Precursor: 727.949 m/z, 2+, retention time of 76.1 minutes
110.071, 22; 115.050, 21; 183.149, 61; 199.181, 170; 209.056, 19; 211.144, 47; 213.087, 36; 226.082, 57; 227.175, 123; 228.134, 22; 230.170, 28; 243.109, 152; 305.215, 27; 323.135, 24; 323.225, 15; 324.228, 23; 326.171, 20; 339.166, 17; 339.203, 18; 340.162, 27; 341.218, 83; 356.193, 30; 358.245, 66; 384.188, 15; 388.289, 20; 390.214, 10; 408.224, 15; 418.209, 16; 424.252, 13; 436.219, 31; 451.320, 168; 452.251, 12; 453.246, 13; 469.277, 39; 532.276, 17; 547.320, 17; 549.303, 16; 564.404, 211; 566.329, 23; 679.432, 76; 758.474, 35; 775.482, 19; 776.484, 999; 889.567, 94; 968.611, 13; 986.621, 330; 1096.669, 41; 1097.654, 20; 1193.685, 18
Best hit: LINQPLPDLK[TMTpro]
Estimated confidence: 0.99
Not ruled out: none found
Chemical formula: C61[13C]7H116N14[15N]2O18
Monoisotopic mass: 1453.8829 Da
Backbone bonds with an ion: 8 of 9
Source protein: Microtubule-associated protein 2 (Map2, P15146)
Protein's organism: Rattus norvegicus
Residues the ladder does not order: none
Peak labels:
110.071, 22 = none; 115.050, 21 = none; 183.149, 61 = int(PL-CO); 199.181, 170 = a2+; 209.056, 19 = none; 211.144, 47 = int(PL); 213.087, 36 = int(PD); 226.082, 57 = none; 227.175, 123 = b2+; 228.134, 22 = int(IN); 230.170, 28 = none; 243.109, 152 = int(NQ); 305.215, 27 = cleaved tag; 323.135, 24 = none; 323.225, 15 = none; 324.228, 23 = none; 326.171, 20 = int(LPD); 339.166, 17 = none; 339.203, 18 = int(QPL); 340.162, 27 = int(NQP); 341.218, 83 = b3+; 356.193, 30 = int(INQ); 358.245, 66 = none; 384.188, 15 = none; 388.289, 20 = none; 390.214, 10 = none; 408.224, 15 = none; 418.209, 16 = none; 424.252, 13 = none; 436.219, 31 = none; 451.320, 168 = y1+; 452.251, 12 = b4-NH3+; 453.246, 13 = int(INQP); 469.277, 39 = b4+; 532.276, 17 = none; 547.320, 17 = none; 549.303, 16 = b5-NH3+; 564.404, 211 = y2+; 566.329, 23 = b5+; 679.432, 76 = y3+; 758.474, 35 = y4-H2O+; 775.482, 19 = none; 776.484, 999 = y4+; 889.567, 94 = y5+; 968.611, 13 = y6-H2O+; 986.621, 330 = y6+; 1096.669, 41 = y7-H2O+; 1097.654, 20 = y7-NH3+; 1193.685, 18 = none

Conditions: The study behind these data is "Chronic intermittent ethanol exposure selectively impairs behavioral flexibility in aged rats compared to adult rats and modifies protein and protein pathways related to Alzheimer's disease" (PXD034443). The origin of the sample is Rattus norvegicus. Young adult (8 weeks) and aged (70 weeks) rats received ethanol or water by gavage every other day ten times, then were tested for spatial memory and behavioral flexibility. Hippocampal proteomes and phosphoproteomes were compared between ethanol- and water-treated rats within each age group using TMTpro multiplexing, with one plex per age group fractionated into many runs. Digestion protease: trypsin. The measurements were made on Q Exactive HF.